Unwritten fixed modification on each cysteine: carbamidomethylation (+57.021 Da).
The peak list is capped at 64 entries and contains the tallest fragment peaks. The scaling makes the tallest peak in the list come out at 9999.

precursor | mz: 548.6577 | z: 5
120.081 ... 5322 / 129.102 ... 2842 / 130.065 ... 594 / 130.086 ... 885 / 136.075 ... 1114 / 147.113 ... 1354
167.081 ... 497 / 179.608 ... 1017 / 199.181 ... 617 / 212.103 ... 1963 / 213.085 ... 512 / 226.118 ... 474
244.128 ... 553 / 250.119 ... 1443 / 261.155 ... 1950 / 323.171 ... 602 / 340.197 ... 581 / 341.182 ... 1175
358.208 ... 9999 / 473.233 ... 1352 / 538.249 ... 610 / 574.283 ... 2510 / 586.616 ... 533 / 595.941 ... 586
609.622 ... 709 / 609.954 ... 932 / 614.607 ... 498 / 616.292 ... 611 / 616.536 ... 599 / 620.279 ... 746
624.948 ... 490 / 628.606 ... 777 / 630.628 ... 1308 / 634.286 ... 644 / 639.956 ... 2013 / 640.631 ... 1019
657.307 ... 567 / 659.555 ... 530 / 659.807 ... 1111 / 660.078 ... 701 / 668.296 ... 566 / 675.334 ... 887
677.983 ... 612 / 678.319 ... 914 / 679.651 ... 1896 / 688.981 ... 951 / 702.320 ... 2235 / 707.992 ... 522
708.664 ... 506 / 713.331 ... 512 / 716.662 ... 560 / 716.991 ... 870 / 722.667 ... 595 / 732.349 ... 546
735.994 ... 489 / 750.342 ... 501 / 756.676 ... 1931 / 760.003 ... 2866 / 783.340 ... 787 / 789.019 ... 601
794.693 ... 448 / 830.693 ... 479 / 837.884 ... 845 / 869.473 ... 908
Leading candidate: NYCRNPDRELRPWCFTTDPNK (firm)
Modified residues: only the fixed ones | Elemental formula: C117H175N37O36S2 | Mass error: +2.9 ppm | Intensity explained: 58% | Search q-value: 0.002 | From protein: Plasminogen (PLG, P00747) | Residues: 232-252 | Organism: Homo sapiens | Stretches of unproven order: N1-L10, R11-W13
Matched peaks:
  147.113 y1
  261.155 y2
  358.208 y3
  179.608 y3^2
  473.233 y4
  574.283 y5
  675.334 y6
  659.807 b10^2
  586.616 b13^3
  639.956 b14^3
  688.981 b15^3
  722.667 b16^3
  794.693 b18^3
  129.102 y1-18
  130.086 y1-17
  244.128 y2-17
  340.197 y3-18
  341.182 y3-17
  702.320 y11-18^2
  250.119 a2
  212.103 int. NP
  213.085 int. PD
  120.081 immonium F
  136.075 immonium Y

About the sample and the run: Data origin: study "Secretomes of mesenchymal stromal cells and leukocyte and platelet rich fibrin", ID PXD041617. Derived from Homo sapiens. Sample details: material: L-PRF conditioned medium; extract: conditioned medium, 3 kDa ultrafiltration. Digestion: trypsin. The measurements used LTQ Orbitrap Elite as the mass spectrometer and HCD for fragmentation.